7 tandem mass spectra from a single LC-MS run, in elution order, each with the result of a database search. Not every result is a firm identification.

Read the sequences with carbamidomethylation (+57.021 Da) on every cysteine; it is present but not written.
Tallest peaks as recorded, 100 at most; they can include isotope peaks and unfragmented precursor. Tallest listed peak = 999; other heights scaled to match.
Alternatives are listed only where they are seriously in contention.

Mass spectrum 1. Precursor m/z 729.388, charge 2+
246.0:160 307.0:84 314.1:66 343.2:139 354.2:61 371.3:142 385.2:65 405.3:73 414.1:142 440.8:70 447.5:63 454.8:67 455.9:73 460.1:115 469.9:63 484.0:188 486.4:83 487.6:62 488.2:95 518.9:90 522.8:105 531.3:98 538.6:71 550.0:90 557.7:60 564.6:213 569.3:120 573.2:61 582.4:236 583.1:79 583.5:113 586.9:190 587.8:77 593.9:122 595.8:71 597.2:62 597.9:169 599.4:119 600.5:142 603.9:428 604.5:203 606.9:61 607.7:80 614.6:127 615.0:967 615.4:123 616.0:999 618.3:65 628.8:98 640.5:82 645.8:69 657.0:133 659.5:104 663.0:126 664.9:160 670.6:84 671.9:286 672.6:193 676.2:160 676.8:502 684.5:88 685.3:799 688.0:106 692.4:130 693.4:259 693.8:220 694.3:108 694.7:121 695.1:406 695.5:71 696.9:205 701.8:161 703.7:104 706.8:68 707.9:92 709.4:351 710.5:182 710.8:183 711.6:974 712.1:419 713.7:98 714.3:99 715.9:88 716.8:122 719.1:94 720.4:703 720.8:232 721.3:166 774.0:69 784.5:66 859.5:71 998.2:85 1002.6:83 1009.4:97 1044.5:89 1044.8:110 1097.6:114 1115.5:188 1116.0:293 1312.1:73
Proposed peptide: ETERETLGQAPVK (confidence 99%)
Formula: C61H104N18O23
Bonds covered: 7 of 12
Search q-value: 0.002
Source protein: Post-GPI attachment to proteins factor 3 (At1g16560, Q9FX73)
Taxon: Arabidopsis thaliana
Fragment ions: y2 at 246.0, y3 at 343.2, y4 at 414.1, y6 at 599.4, y7 at 712.1, y11++ at 614.6, y12++ at 664.9, b7 at 859.5, b9 at 1044.5, b10 at 1115.5, a4 at 488.2, precursor-H2O++ at 720.4

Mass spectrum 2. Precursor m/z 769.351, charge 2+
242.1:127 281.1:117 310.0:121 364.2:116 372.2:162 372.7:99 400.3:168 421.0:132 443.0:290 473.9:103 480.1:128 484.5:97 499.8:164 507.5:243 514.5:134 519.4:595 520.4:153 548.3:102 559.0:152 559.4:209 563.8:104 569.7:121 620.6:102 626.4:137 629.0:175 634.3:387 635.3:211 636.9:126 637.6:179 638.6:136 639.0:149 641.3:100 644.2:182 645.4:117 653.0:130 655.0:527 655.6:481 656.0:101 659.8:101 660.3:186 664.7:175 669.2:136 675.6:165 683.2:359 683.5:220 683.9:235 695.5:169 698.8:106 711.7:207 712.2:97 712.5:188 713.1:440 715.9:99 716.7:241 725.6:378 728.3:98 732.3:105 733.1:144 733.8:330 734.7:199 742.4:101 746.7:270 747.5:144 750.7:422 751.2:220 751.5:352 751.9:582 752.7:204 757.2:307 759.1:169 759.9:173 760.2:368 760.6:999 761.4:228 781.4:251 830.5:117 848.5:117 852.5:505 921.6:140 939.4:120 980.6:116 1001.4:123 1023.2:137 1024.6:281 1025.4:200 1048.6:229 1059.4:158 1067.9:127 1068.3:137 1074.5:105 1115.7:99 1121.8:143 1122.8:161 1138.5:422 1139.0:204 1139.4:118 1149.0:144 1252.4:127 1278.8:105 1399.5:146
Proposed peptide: GDNINGDAFDEKSR (confidence 99%)
Formula: C62H96N20O26
Bonds covered: 8 of 13
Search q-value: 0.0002
Fragment ions: y4 at 519.4, y5 at 634.3, y6 at 781.4, y7 at 852.5, y9 at 1024.6, y10 at 1138.5, y11++ at 626.4, y12++ at 683.2, b4 at 400.3, b8 at 757.2, b7-NH3 at 669.2, b10-H2O at 1001.4, a4 or y3-H2O at 372.2, precursor-H2O++ at 760.6, y4 13C at 520.4, y5 13C at 635.3

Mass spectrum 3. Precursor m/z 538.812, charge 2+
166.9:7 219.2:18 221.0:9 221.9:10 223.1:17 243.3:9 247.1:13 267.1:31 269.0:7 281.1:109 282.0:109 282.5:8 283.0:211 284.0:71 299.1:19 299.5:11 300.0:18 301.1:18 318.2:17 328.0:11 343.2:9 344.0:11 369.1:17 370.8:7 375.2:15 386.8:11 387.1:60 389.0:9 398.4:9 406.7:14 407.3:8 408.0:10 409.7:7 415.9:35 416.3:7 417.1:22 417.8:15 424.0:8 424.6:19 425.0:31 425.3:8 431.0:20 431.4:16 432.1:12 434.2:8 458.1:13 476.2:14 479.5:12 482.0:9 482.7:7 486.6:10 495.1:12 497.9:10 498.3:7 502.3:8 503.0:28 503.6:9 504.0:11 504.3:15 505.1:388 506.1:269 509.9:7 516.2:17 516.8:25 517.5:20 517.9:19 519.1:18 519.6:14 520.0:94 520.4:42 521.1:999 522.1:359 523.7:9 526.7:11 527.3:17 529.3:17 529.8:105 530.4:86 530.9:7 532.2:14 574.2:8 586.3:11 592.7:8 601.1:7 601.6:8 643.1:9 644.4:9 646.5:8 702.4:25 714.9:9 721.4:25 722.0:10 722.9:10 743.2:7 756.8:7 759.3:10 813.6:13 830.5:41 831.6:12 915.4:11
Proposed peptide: FVQTGLLNGK (confidence 90%)
Formula: C49H81N13O14
Bonds covered: 2 of 9
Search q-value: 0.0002
Fragment ions: y7 at 702.4, y8 at 830.5, y8++ at 415.9, precursor-H2O++ at 529.8, y8 13C at 831.6

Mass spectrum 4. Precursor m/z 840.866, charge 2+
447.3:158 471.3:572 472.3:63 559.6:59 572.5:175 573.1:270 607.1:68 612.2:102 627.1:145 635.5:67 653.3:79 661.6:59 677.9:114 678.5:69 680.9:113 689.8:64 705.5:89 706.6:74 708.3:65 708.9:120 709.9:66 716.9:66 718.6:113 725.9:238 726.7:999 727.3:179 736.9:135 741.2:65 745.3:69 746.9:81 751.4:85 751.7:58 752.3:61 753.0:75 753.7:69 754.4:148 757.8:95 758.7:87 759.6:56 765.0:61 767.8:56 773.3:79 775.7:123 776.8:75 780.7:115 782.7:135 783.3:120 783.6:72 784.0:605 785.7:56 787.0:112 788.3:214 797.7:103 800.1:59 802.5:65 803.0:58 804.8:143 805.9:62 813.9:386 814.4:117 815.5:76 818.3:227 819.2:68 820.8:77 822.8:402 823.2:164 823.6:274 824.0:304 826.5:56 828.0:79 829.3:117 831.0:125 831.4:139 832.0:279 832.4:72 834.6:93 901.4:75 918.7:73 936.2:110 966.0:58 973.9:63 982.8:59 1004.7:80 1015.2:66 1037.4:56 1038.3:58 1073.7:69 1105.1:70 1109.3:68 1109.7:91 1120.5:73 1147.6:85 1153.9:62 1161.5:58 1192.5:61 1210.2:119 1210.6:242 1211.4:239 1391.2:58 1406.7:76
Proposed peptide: (+42.01)-MEGSGGDSGSMATPVQK (confidence 98%)
Formula: C66H109N19O28S2
Bonds covered: 8 of 16
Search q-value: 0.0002
Fragment ions: y4 at 471.3, y5 at 572.5, y9 at 918.7, y11 at 1120.5, y16++ at 754.4, b4 at 447.3, b11 at 1038.3, b13 at 1210.6, b15 at 1406.7, b8-H2O at 745.3, b13-H2O at 1192.5, precursor-H2O++ at 832.0, y4 13C at 472.3

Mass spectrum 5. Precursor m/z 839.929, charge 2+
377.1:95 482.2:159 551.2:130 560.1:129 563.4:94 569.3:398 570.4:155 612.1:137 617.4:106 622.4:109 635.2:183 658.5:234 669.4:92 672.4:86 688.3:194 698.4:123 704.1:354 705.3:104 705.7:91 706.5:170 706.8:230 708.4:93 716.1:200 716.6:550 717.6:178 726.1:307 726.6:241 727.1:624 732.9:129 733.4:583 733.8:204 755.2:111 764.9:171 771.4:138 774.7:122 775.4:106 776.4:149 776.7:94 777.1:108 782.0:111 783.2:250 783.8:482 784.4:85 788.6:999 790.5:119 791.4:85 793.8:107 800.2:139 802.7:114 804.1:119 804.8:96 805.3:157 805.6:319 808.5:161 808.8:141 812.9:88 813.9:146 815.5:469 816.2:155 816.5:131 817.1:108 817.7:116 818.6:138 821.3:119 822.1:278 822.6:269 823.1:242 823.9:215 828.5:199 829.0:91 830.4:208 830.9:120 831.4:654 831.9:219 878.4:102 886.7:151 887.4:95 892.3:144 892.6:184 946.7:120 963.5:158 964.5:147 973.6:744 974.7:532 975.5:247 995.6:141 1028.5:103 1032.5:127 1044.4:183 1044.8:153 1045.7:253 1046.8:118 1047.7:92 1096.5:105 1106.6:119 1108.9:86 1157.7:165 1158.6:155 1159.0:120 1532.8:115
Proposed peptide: FTDSALASAVFSPTHK (confidence 99%)
Formula: C76H115N19O24
Bonds covered: 9 of 15
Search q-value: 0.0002
Fragment ions: y5 at 569.3, y6 at 716.6, y7 at 815.5, y8 at 886.7, y9 at 973.6, y11 at 1157.7, y13++ at 658.5, y14++ at 716.1, b7 at 706.5, b10 at 963.5, b15 at 1532.8, b6-H2O at 617.4, b7-H2O at 688.3, b8-H2O at 775.4, precursor-H2O++ at 830.9, y5 13C at 570.4, y6 13C at 717.6, y9 13C at 974.7

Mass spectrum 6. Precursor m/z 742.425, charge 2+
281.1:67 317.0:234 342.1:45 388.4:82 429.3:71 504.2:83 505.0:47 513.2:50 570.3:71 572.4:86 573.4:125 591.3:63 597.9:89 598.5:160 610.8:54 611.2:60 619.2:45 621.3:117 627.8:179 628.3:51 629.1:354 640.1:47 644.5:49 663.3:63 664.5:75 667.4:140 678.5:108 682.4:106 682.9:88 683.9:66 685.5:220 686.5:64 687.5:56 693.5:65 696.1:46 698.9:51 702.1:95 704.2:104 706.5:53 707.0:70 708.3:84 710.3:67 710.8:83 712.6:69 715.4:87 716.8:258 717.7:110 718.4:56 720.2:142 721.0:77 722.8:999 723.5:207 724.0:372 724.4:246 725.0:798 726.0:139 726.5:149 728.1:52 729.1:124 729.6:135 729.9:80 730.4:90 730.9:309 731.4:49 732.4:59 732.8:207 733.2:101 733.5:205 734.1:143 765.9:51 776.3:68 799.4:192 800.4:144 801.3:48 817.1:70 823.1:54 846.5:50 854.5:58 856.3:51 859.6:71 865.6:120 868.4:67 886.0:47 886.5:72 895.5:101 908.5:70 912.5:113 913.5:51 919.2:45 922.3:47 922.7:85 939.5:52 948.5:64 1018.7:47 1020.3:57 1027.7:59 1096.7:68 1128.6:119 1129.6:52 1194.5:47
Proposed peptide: ELLTDLNSPLLQK (confidence 90%)
Formula: C66H114N16O22
Bonds covered: 6 of 12
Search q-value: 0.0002
Fragment ions: y3 at 388.4, y5 at 598.5, y8 at 912.5, y9 at 1027.7, y10 at 1128.6, y11++ at 621.3, b5 at 572.4, b8 at 886.5, b10 at 1096.7, y8-NH3 at 895.5, a4 at 429.3, b6-H2O or y6-H2O at 667.4, y6 or b6 at 685.5, y7 or b7 at 799.4, precursor-H2O++ at 733.5, y8 13C at 913.5, y10 13C at 1129.6

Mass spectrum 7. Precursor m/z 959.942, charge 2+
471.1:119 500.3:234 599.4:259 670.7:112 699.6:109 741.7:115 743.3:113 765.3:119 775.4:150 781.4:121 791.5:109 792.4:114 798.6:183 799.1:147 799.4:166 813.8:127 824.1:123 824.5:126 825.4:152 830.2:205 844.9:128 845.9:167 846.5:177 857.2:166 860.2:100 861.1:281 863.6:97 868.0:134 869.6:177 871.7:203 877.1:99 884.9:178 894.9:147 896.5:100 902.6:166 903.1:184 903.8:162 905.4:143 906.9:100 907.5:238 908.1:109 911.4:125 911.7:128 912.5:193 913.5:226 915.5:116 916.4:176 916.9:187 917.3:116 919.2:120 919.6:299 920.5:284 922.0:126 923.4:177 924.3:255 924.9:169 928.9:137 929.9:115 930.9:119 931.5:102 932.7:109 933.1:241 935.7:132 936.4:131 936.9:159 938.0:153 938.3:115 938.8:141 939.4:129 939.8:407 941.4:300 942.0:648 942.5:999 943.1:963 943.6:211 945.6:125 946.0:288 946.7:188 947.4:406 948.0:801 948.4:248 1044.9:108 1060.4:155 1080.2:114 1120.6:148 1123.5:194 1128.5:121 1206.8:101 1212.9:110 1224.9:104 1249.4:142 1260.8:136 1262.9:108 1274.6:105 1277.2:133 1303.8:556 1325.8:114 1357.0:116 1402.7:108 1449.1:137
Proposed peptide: FFANQALQSIDNVM(+15.99)MSS (confidence 60%); alternatively FFANQALQSIDNVMM(+15.99)SS (confidence 25%)
Fragment ions for the leading candidate: y4 at 471.1, y7 at 799.1, y8 at 912.5, b7 at 792.4, b10 at 1120.6, b7-NH3 at 775.4

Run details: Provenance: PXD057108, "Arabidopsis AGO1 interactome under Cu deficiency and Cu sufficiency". Sample species: Arabidopsis thaliana. Seedlings grown 12 days on Cu-sufficient or Cu-deficient plates; TST-AGO1 complexes purified on Strep-Tactin XT; short SDS-PAGE, in-gel trypsin digestion, C18 desalting; nanoLC C18 60 min gradient, Orbitrap Fusion positive DDA Top50 with CID ion-trap MS/MS. Recorded for this sample: strain: Col-0; material: seedlings; time: 12 days growth; extract: Strep-Tactin affinity purification of TST-AGO1 complexes. Digestion protease: trypsin. Peptides were fragmented with CID and the spectra were recorded on Orbitrap Fusion. Fragment m/z values are accurate only to about 0.5.